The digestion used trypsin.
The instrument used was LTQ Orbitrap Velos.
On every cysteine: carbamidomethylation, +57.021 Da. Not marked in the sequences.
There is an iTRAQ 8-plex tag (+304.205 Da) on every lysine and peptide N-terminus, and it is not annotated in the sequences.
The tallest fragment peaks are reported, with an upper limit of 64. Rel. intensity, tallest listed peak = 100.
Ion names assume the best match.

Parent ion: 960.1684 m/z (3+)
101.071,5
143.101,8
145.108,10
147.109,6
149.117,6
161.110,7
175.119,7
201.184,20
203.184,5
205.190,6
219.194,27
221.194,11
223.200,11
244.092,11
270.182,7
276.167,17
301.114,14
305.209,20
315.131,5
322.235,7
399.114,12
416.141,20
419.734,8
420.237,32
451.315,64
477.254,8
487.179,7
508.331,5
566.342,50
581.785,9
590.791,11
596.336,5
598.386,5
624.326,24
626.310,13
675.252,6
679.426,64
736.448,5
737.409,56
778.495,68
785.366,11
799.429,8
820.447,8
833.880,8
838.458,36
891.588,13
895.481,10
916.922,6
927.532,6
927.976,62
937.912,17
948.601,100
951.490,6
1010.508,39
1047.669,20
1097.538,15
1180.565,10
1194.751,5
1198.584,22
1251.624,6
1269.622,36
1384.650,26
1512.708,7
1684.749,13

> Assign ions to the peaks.
948.601	y6
778.495	y4
679.426	y3
451.315	y1
737.409	b4
566.342	y2
1010.508	b7
1269.622	b10
838.458	b5
420.237	b1
1384.650	b11
624.326	b3
1198.584	b9
305.209	whole tag
1047.669	y7
416.141	int DQGD
1097.538	b8
301.114	int DQG
1684.749	b14
891.588	y5
244.092	int DQ
895.481	b6
1180.565	b9-H2O
477.254	b2
820.447	b5-H2O
1512.708	b12
270.182	int VGI
1251.624	b10-H2O
315.131	int ADQ
596.336	a3
101.071	imm. Q

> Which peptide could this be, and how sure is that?
DGFLTGDSTADQGDFVGIVLDK - 99%

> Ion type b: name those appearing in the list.
b1, b2, b3, b4, b5, b6, b7, b8, b9, b10, b11, b12 and b14.

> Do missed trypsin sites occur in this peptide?
No missed cleavages.